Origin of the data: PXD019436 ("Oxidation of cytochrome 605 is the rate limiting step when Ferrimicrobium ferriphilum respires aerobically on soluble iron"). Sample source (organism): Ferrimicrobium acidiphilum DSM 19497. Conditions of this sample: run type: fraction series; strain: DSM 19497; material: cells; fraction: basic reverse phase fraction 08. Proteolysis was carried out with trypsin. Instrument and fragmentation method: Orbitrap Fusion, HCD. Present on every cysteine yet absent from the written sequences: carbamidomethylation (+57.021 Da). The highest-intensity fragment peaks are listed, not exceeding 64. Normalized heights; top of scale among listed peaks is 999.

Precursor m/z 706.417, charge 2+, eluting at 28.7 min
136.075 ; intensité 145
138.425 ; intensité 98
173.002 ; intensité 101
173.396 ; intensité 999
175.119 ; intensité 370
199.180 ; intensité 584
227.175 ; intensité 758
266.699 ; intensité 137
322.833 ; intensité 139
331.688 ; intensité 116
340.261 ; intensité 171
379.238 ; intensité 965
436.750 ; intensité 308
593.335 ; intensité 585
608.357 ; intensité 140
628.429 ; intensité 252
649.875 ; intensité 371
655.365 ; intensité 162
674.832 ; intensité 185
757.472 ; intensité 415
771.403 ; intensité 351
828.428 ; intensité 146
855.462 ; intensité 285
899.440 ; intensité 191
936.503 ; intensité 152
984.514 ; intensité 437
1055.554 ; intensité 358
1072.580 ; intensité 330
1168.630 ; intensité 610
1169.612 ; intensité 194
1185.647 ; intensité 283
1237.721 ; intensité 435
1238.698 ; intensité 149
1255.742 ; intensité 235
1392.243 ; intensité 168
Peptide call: IIIAEDEAIIRR
P(correct): 99%
PTMs: none; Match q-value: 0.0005; Precursor neutral mass: 1410.819 Da
Ions assigned:
175.12: y1+ +R
628.43: y5+
757.47: y6+ +E
379.24: y6++
436.75: y7++ +D
1072.58: y9+ +AE
1185.65: y10+ +I
593.34: y10++
649.88: y11++ +I
227.18: b2+ +II
340.26: b3+ +I
655.37: b6+ +AED
855.46: b8+ +EA
1237.72: b11+ +IIR
984.51: y8-NH3+
1055.55: y9-NH3+
1168.63: y10-NH3+
199.18: a2+